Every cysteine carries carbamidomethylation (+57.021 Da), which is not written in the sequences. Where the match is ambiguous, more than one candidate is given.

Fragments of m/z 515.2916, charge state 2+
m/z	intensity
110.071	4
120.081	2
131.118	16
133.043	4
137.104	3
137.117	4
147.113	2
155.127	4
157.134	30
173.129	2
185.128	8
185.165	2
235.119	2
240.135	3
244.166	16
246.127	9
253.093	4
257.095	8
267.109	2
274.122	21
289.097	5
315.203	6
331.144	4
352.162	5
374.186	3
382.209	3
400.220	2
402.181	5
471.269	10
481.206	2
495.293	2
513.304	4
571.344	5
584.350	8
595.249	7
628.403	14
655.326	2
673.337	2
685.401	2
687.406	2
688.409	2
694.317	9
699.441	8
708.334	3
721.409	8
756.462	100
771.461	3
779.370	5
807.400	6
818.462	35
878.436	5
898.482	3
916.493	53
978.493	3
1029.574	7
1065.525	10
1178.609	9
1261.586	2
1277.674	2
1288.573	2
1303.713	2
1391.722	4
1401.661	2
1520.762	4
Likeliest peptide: LCGAISLAPK (very strong)
Modifications: only the fixed ones; Chemical formula: C45H80N12O13S; Calculated monoisotopic mass: 1028.5689 Da; Error: -0.2 ppm; Cleavages seen: 7 of 9; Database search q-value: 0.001; Protein: Programmed cell death protein 1 (PDCD1, Q15116); Protein positions: 122-131; Taxon: Homo sapiens; Peptide ends: one end was not made by the enzyme; Stretches of unproven order: I5-L7
Annotation: 756.46 y8, 916.49 y9, 157.13 internal AI-CO, 274.12 b2, 244.17 y2, 628.40 y6, 246.13 a2, 185.13 internal AI, 699.44 y7, 1029.57 precursor, 315.20 y3, 289.10 internal CGA, 402.18 b4, 133.04 imm(C(cam)), 331.14 b3, 898.48 y9-H2O, 374.19 a4, 147.11 y1

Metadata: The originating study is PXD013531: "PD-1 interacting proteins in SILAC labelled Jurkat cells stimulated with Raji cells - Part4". The sample analysed here came from Homo sapiens. The sample: strain: Jurkat T cells with heavy-labelled Raji B cells; material: PD-1-OST affinity-purified complexes from cell lysate; extract: Strep-Tactin affinity purification. Digestion was done with trypsin. Spectrometer: Orbitrap Fusion Lumos. Note that fragments of known charge are reported as if singly charged.